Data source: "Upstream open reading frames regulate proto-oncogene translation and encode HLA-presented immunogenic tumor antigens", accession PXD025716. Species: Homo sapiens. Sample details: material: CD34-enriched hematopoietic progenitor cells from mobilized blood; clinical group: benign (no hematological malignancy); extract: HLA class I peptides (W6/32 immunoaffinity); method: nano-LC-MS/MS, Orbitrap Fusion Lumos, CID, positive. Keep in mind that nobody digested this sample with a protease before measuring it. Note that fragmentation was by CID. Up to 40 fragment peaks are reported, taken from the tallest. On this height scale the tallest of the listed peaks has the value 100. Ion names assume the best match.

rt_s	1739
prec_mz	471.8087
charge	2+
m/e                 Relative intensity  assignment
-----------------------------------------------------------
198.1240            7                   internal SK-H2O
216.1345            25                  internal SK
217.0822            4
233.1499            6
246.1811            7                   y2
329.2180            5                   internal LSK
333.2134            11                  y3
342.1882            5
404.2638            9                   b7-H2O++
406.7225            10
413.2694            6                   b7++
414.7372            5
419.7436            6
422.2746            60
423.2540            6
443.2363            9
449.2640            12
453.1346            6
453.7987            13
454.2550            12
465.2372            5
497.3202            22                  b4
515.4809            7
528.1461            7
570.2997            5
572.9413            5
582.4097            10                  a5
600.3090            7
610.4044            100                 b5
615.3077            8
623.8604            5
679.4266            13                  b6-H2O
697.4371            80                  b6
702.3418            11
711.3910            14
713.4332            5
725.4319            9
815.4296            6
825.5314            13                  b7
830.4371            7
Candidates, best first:
1. RLLNLSKV (prob. 50%)
2. LRNLLSKV (prob. 15%)
3. ARLGVISKV (prob. 10%)
4. RQIVLSKV (prob. 10%)
Observed mass: 941.603 Da